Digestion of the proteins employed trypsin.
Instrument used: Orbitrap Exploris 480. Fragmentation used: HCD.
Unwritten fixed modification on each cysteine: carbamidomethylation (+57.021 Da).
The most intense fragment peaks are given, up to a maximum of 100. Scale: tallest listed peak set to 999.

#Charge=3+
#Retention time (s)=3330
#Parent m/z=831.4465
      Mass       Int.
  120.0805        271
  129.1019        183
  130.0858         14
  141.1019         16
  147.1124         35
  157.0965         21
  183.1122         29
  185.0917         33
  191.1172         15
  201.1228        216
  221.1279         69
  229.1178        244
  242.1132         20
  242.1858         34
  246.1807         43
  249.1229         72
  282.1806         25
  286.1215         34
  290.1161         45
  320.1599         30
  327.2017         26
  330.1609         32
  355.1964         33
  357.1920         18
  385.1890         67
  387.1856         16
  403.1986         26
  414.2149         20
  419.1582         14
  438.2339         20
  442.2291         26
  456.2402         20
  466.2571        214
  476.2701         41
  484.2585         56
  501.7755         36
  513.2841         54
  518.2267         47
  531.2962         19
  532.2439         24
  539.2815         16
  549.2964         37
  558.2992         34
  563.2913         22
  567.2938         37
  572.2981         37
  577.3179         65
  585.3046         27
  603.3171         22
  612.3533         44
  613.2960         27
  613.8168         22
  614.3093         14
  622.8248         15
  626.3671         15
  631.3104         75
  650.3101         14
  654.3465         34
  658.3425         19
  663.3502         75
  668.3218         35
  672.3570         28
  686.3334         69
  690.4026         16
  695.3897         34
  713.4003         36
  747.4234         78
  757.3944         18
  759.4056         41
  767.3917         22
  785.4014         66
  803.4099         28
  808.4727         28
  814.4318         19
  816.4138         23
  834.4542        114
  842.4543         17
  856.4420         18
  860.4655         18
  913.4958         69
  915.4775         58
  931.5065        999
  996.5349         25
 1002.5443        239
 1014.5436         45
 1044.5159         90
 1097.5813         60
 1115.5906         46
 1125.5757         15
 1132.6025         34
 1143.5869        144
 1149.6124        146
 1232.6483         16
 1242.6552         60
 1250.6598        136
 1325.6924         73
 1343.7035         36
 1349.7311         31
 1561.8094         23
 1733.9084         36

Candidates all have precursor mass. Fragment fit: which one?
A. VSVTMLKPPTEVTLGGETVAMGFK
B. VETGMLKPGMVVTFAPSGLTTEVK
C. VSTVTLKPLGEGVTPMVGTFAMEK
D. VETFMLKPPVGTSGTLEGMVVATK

Choice B (VETGMLKPGMVVTFAPSGLTTEVK). b and y ions with a match: 3 for A, 28 for B, 1 for C and 5 for D.

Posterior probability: 90%
Identified fragments: 120.0805 [imm F] | 129.1019 [y1-H2O] | 130.0858 [y1-NH3] | 147.1124 [y1] | 157.0965 [internal-PS-CO] | 185.0917 [internal-PS] | 201.1228 [a2] | 221.1279 [internal-TF-CO] | 229.1178 [b2] | 242.1132 [internal-PSG] | 242.1858 [internal-LK] | 246.1807 [y2] | 249.1229 [internal-TF] | 286.1215 [internal-PGM] | 290.1161 [internal-TGM] | 320.1599 [internal-TFA] | 355.1964 [internal-PSGL] | 385.1890 [internal-PGMV] | 387.1856 [b4] | 403.1986 [internal-TGML] | 414.2149 [internal-KPGM] | 419.1582 [internal-ETGM] | 466.2571 [y9++] | 476.2701 [y4] | 484.2585 [internal-PGMVV] | 501.7755 [y10++] | 518.2267 [b5] | 563.2913 [b11-H2O++] | 572.2981 [b11++] | 577.3179 [y5] | 585.3046 [internal-PGMVVT] | 603.3171 [a6] | 613.2960 [b6-H2O] | 631.3104 [b6] | 663.3502 [b13-H2O++] | 672.3570 [b13++] | 690.4026 [y6] | 747.4234 [y7] | 759.4056 [b7] | 834.4542 [y8] | 931.5065 [y9] | 1002.5443 [y10] | 1044.5159 [b10] | 1115.5906 [a11] | 1125.5757 [b11-H2O] | 1132.6025 [y22++] | 1143.5869 [b11] | 1149.6124 [y11] | 1232.6483 [y12-H2O] | 1242.6552 [b12] | 1250.6598 [y12] | 1325.6924 [b13-H2O] | 1343.7035 [b13] | 1349.7311 [y13] | 1561.8094 [b15] | 1733.9084 [y17]